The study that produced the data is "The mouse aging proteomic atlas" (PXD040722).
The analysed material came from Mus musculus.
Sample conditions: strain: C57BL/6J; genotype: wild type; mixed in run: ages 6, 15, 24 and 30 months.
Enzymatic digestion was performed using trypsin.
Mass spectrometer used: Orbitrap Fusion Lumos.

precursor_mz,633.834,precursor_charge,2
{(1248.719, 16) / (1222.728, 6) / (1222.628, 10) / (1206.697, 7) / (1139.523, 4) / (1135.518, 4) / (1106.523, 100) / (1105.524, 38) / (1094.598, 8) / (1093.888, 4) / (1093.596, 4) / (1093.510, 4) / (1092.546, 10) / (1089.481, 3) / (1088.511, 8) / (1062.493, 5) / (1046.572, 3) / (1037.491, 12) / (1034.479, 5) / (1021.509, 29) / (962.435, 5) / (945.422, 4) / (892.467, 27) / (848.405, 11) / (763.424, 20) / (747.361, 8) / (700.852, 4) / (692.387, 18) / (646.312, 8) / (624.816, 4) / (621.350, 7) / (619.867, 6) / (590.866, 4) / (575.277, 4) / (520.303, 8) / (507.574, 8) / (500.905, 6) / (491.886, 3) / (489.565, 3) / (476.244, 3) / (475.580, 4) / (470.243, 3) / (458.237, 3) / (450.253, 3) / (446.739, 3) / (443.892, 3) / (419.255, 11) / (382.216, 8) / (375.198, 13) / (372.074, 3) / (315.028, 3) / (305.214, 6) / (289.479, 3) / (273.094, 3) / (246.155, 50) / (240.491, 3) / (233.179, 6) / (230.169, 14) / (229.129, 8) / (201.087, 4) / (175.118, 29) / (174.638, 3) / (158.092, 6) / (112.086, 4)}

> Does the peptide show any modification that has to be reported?
Modified: yes (a TMTpro tag on the N-terminus).

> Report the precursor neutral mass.
Neutral mass: 1265.653 Da; formula: (m/z − 1.00728) × 2.

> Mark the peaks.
{"112.086": "R-17 immonium", "158.092": "y1-17", "175.118": "y1", "201.087": "internal AE", "229.129": "y2-17", "246.155": "y2", "305.214": "intact tag", "375.198": "y3", "419.255": "b1", "520.303": "b2", "575.277": "y5", "621.350": "b3", "646.312": "y6", "692.387": "b4", "747.361": "y7", "763.424": "b5", "848.405": "y8", "892.467": "b6", "1021.509": "b7", "1092.546": "b8"}

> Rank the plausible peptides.
* [+304.2071]-NTTAAEEAR, probability 99%

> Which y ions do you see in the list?
y1, y2, y3, y5, y6, y7 and y8.

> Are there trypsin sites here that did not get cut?
None.

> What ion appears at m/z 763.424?
Ion: b5. m/z: 763.424. Corresponds to the first 5 residues (NTTAA), charge 1+.

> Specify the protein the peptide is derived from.
Importin-5 (Ipo5, Q8BKC5), residues 51 to 59.